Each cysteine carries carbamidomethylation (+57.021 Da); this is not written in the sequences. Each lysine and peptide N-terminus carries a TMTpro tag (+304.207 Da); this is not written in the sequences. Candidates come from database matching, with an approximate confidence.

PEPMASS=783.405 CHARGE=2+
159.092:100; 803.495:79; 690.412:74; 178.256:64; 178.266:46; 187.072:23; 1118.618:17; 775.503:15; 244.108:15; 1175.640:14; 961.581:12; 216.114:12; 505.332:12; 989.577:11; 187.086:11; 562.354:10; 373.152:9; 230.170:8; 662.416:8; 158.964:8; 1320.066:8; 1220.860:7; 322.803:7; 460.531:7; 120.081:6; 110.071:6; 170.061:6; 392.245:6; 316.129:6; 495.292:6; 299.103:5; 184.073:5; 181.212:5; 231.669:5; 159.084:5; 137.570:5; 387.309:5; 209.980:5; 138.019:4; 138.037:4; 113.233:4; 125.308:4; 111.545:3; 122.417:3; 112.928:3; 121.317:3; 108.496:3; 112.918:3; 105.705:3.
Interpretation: SLGQLWEGWEG, almost certain
Share of listed intensity explained: 61%
Source protein: Extracellular sulfatase Sulf-2 (Sulf2, Q8CFG0)
Location: 865-875
Protein's organism: Mus musculus
Measured neutral mass: 1564.795 Da
Residues whose order the peaks leave open: W9-G11
Peak assignments: Imm-W = 159.09, y2-H2O+ = 187.07, GW-CO internal = 216.11, GW internal = 244.11, WE internal = 316.13, y3-H2O+ = 373.15, b1+ = 392.25, b2+ = 505.33, b3+ = 562.35, a4+ = 662.42, b4+ = 690.41, a5+ = 775.50, b5+ = 803.50, a6+ = 961.58, b6+ = 989.58, b7+ = 1118.62, b8+ = 1175.64

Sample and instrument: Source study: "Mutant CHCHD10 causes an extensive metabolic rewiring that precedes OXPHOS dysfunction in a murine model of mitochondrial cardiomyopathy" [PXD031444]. Derived from Mus musculus. Conditions of this sample: material: heart. The digesting enzyme was trypsin. Instrument and fragmentation method: Orbitrap Fusion Lumos, HCD.